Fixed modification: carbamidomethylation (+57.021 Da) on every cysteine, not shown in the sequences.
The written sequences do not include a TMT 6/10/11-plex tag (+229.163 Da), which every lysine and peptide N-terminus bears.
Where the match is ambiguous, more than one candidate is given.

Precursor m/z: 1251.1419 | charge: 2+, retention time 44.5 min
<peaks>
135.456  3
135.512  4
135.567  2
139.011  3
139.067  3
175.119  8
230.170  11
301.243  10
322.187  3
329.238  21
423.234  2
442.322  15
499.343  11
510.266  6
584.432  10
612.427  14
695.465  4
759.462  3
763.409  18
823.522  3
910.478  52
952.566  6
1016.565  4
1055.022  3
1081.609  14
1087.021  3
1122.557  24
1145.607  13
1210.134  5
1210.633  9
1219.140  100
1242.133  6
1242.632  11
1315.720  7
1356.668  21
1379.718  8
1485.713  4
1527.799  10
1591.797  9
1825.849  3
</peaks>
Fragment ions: 175.119: y(1) | 322.187: y(2) | 423.234: y(3) | 510.266: y(4) | 763.409: y(7) | 910.478: y(8) | 1122.557: y(10) | 1356.668: y(12) | 1485.713: y(13) | 1087.021: y(19)²⁺ | 329.238: b(1) | 442.322: b(2) | 499.343: b(3) | 612.427: b(4) | 759.462: b(5) | 1016.565: b(7) | 1145.607: b(8) | 1379.718: b(10) | 1591.797: b(12) | 1825.849: y(16)-CH4SO | 1055.022: y(19)-CH4SO²⁺ | 695.465: b(5)-CH4SO | 823.522: b(6)-CH4SO | 952.566: b(7)-CH4SO | 1081.609: b(8)-CH4SO | 1315.720: b(10)-CH4SO | 1527.799: b(12)-CH4SO | 301.243: a(1) | 584.432: a(4) | 1219.140: prec-CH4SO²⁺ | 1242.133: prec-H2O²⁺ | 1242.632: prec-NH3²⁺ | 230.170: intact tag
Putative peptide: VLGIM(ox)QEEPHPDFPGVSTFR
How sure: 0.99
Could also be: n/a
Modifications: oxidation on M5
Elemental formula: C110[13C]4H174N27[15N]O33S
Backbone bonds with an ion: 14 of 19
Source protein: Tripartite tricarboxylate transporter substrate binding protein (DQK91_02585, A0A6P1ZQS4)
Order taken from the database: Q6-E7, P9-H10, P11-D12, P14-V16

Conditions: Sample from Oceanidesulfovibrio marinus. Recorded for this sample: run type: fraction series; strain: CS1; material: cells. The protease used was trypsin. Mass spectrometer Q Exactive Plus, fragmentation HCD.